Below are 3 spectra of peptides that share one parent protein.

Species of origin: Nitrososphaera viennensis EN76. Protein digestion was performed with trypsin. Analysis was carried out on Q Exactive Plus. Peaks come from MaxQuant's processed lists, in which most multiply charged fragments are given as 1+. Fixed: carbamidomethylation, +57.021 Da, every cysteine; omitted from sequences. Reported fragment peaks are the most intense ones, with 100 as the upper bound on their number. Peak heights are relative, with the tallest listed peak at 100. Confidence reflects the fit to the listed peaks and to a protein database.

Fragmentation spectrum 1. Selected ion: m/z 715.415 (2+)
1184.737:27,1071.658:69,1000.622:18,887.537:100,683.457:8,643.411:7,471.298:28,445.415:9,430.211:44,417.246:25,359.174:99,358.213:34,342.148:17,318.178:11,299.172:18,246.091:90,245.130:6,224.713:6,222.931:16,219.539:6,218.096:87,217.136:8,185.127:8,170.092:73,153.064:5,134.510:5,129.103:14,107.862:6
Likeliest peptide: NMLALPFLLVGNK (secure)
Ion assignments: y3 318.18 | y4 417.25 | y6 643.41 | y8 887.54 | y9 1000.62 | y10 1071.66 | y11 1184.74 | b2 246.09 | b3 359.17 | b4 430.21 | y1-H2O 129.10 | b3-NH3 342.15 | a2 218.10 | internal LA 185.13 | internal ML-CO 217.14 | internal ML 245.13 | internal LPF 358.21 | internal LPFL 471.30

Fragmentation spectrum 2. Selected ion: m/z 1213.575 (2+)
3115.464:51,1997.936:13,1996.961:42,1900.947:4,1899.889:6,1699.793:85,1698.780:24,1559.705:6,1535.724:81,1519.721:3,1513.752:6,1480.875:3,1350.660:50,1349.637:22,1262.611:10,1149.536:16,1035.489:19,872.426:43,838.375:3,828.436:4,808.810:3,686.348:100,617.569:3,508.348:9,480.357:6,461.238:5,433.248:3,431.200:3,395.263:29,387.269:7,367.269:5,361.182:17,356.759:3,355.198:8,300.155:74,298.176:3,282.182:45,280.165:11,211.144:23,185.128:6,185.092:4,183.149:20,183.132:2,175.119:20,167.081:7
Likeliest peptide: LADMPSIYWSLNYWPVEADR (secure)
Ion assignments: y1 175.12 | y3 361.18 | y6 686.35 | y7 872.43 | y8 1035.49 | y9 1149.54 | y10 1262.61 | y11 1349.64 | y12 1535.72 | y13 1698.78 | b2 185.13 | b3 300.16 | b4 431.20 | internal PS-H2O 167.08 | internal PS 185.09 | internal PSI-H2O 280.17 | internal PSI 298.18 | internal PSIY 461.24

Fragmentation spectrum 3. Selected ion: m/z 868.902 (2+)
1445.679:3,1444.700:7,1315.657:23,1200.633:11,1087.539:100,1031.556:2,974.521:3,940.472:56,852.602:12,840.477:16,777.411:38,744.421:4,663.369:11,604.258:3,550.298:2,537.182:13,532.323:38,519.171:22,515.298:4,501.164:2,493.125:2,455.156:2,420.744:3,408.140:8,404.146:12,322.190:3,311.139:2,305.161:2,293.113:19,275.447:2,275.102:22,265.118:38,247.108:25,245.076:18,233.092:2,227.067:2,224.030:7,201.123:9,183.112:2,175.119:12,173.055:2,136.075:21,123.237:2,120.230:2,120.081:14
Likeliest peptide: EYEDIFYNMPLFR (secure)
Ion assignments: y1 175.12 | y2 322.19 | y4 532.32 | y5 663.37 | y6 777.41 | y7 940.47 | y8 1087.54 | y9 1200.63 | y10 1315.66 | y11 1444.70 | b2 293.11 | b4 537.18 | y2-NH3 305.16 | y4-NH3 515.30 | b2-H2O 275.10 | b3-H2O 404.15 | b4-H2O 519.17 | a2 265.12 | internal ED-H2O 227.07 | internal ED 245.08 | internal FY 311.14 | internal YED 408.14 | immonium F 120.08 | immonium Y 136.08

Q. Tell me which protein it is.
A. NADH-quinone oxidoreductase subunit D (nuoD, A0A060HPD0).

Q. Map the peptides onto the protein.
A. EYEDIFYNMPLFR (204-216), NMLALPFLLVGNK (354-366), LADMPSIYWSLNYWPVEADR (367-386).

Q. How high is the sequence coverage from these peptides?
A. 46 of 386 residues (12%).